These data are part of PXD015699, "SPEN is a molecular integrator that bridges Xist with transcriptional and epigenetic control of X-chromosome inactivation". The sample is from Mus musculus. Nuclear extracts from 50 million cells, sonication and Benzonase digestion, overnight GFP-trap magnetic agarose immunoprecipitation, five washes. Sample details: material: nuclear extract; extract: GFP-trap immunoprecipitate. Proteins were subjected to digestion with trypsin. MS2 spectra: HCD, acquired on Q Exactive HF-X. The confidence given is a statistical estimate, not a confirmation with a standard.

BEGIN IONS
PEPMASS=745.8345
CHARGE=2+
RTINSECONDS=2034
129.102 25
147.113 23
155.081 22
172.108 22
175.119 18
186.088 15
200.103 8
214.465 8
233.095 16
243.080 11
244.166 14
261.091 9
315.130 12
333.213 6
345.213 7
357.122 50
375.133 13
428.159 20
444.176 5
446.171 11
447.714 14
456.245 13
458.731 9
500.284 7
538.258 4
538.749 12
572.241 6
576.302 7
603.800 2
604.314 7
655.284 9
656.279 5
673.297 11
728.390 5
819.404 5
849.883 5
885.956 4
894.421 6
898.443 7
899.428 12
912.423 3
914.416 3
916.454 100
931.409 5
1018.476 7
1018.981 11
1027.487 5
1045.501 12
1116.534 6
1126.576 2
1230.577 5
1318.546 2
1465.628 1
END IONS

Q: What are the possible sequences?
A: EMNAEPSQMQTPK [0.99]

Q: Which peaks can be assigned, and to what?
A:
129.102  y1-18
147.113  y1
186.088  int. NA
233.095  a2
243.080  b2-18
244.166  y2
261.091  b2
315.130  int. NAE
345.213  y3
357.122  b3-18
375.133  b3
428.159  b4-18
446.171  b4
456.245  y4-17
458.731  y8^2
604.314  y5
673.297  int. PSQMQT
819.404  y7
898.443  y8-18
899.428  y8-17
916.454  y8
1027.487  y9-18
1045.501  y9
1116.534  y10
1230.577  y11

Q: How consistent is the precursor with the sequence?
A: Calculated m/z: 745.8343; error: +0.2 ppm.

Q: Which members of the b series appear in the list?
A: b2, b3 and b4.

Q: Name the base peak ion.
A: m/z 916.454: y8, the last 8 residues (PSQMQTPK), charge 1+.

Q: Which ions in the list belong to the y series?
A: y1, y2, y3, y5, y7, y8, y9, y10 and y11.